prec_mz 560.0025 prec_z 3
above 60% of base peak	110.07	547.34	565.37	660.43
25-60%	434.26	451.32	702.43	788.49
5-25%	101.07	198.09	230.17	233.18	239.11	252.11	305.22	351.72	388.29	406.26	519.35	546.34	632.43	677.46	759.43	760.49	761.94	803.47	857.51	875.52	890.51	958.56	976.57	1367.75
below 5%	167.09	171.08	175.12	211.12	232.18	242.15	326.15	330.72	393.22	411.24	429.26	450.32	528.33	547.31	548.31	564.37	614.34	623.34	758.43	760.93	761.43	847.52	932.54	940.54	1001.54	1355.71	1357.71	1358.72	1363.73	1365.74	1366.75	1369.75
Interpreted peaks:
y1 +K[+304.2071]	451.32
y2 +N	565.37
y3 +H	702.43
y3(2+)	351.72
y4 +T	803.47
y5 +S	890.51
b1 +[+304.2071]-E	434.26
b2 +L	547.34
b3 +L	660.43
b4 +Q	788.49
b5 +S	875.52
b6 +T	976.57
b8(2+) +HN	614.34
y6-17	1001.54
b5-18	857.51
b6-18	958.56
b7-18(2+)	548.31
a1	406.26
a2	519.35
a3	632.43
a4	760.49
a5	847.52
internal TH-28	211.12
internal TH	239.11
internal LQ	242.15
internal HN	252.11
internal STH	326.15
Imm-Q	101.07
Imm-H	110.07
cleaved tag	305.22
Suggested sequence: [+304.2071]-ELLQSTHNK[+304.2071]
Certainty: 0.99
PTMs: a TMTpro tag on the N-terminus and a TMTpro tag on K9
Calculated monoisotopic mass: 1676.9707 Da
Bonds covered: 8 of 8
Organism: Mus musculus
Order not fixed by the main ion series: none

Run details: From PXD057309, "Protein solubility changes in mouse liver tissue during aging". The sample was taken from Mus musculus. Digestion: trypsin. Run on Orbitrap Exploris 480, fragmented with HCD.